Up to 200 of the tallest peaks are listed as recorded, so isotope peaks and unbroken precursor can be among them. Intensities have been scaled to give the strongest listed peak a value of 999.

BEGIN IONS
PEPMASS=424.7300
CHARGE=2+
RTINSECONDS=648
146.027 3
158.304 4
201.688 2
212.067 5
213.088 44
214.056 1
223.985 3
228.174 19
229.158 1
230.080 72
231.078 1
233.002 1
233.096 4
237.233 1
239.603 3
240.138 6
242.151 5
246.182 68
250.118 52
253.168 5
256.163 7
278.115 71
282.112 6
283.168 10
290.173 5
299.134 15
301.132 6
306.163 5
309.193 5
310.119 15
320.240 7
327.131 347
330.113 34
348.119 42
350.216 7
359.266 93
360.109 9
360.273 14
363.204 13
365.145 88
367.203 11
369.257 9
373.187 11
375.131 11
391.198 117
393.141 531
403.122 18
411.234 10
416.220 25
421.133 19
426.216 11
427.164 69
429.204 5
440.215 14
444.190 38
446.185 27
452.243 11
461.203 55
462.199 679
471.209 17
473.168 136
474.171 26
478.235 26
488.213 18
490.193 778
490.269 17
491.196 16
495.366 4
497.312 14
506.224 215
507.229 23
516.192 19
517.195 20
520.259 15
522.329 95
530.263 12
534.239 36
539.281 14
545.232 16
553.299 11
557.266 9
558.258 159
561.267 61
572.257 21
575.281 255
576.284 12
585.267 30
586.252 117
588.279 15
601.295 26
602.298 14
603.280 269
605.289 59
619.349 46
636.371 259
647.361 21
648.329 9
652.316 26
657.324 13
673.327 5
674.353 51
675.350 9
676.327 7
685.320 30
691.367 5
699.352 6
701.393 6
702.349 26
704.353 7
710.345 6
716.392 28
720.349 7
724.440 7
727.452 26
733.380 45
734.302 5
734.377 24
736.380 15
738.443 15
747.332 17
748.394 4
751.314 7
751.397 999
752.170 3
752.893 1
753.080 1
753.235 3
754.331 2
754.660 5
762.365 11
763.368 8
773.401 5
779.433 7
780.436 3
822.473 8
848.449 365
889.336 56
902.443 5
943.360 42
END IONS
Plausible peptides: {"PDNYIVK": 0.99}
Precursor mass error: +1.7 ppm; Intensity explained: 79%; From protein: ATP-dependent RNA helicase DDX1 (Ddx1, Q91VR5); Precursor neutral mass: 847.445 Da; Cleavage: one end was not made by the enzyme; Residues the ladder does not order: none
Fragment matches: 751.397: y6+, 490.193: b4+, 462.199: a4+, 393.141: internal DNY, 848.449: precursor+, 327.131: b3+, 603.280: b5+, 636.371: y5+, 575.281: a5+, 506.224: internal DNYI, 473.168: b4-NH3+, 586.252: b5-NH3+, 391.198: internal NYI, 522.329: y4+, 359.266: y3+, 230.080: internal DN, 278.115: internal NY, 246.182: y2+, 250.118: internal NY-CO, 674.353: a6+, 619.349: y5-NH3+, 733.380: y6-H2O+, 213.088: b2+, 585.267: b5-H2O+, 685.320: b6-NH3+, 702.349: b6+, 474.171: b4-NH3+ M+1, 416.220: precursor-NH3++, 734.377: y6-H2O+ M+1, 507.229: internal DNYI M+1, 490.269: internal NYIV, 491.196: b4+ M+1, 299.134: a3+, 360.273: y3+ M+1, 576.284: a5+ M+1, 367.203: y6-H2O++, 229.158: y2-NH3+

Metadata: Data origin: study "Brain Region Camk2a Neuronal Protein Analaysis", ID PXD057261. The sample was obtained from Mus musculus. The sample: extract: BONCAT-labelled protein enrichment (DBCO beads). Digested with trypsin. Spectrometer: timsTOF Pro.